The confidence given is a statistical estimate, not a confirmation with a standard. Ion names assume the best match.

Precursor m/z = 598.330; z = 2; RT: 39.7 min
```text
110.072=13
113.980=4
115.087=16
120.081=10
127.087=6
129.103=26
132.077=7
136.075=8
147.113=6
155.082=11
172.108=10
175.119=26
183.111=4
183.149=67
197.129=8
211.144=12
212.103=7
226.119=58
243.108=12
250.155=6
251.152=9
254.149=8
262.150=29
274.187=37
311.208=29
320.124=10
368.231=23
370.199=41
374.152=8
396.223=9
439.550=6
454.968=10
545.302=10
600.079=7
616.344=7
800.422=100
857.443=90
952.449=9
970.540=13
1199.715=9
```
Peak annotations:
- 175.119: y1
- 274.187: y2
- 545.302: y5
- 616.344: y6
- 800.422: y8
- 857.443: y9
- 970.540: y10
- 226.119: b3
- 396.223: b5
- 368.231: a5
- 127.087: int(GP-CO)
- 155.082: int(GP)
- 183.149: int(PL-CO)
- 211.144: int(PL)
Plausible peptides:
1. AGPLGPSAAAEVR (prob. 0.90)
Modified residues: none; Explained intensity: 60%; Protein match: All trans-polyprenyl-diphosphate synthase PDSS1 (PDSS1, Q5T2R2); Position in protein: 29-41; Measured neutral mass: 1194.645 Da; Order not fixed by the main ion series: A1-P3, P6-S7, A9-E11

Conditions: Organism: Homo sapiens. Protein digestion was performed with trypsin. Dissociation method: HCD.